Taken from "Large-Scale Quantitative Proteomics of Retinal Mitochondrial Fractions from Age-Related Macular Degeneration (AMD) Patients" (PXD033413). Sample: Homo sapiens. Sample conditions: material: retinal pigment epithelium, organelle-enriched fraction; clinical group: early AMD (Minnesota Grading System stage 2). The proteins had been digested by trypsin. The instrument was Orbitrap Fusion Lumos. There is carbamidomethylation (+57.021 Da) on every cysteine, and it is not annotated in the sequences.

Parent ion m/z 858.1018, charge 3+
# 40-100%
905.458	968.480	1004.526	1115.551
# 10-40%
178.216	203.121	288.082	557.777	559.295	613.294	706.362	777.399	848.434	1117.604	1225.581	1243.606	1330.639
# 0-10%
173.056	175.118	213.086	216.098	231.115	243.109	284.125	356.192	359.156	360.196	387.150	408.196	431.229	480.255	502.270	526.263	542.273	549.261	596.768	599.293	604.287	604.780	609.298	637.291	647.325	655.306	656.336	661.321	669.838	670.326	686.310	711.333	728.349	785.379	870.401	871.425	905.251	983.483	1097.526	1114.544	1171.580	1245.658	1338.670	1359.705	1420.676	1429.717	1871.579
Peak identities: 175.118 is y1, 360.196 is y3, 431.229 is y4, 502.270 is y5, 559.295 is y6, 706.362 is y7, 777.399 is y8, 848.434 is y9, 905.458 is y10, 1004.526 is y11, 1117.604 is y12, 1245.658 is y13, 1359.705 is y14, 1171.580 is y23 2+, 231.115 is b2, 728.349 is b13 2+, 542.273 is y6-NH3, 1114.544 is y22-NH3 2+, 655.306 is b12-H2O 2+, 203.121 is a2, 213.086 is int PD, 216.098 is int NT, 243.109 is int NQ, 284.125 is int PDA, 356.192 is int LNQ, 526.263 is int PDANK
Peptide call: VMPDANKENTLNQLVGAAFGAAGQR
Posterior probability: 99%
Formula: C109H178N34O36S; Monoisotopic mass: 2571.2864 Da; Error: -1.1 ppm; Bonds covered: 14 of 24; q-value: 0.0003; Protein match: Methylmalonate-semialdehyde/malonate-semialdehyde dehydrogenase [acylating], mitochondrial (ALDH6A1, Q02252); Species: Homo sapiens; Precursor neutral mass: 2571.284 Da; Residues whose order the peaks leave open: V1-M2, P3-L11, G23-Q24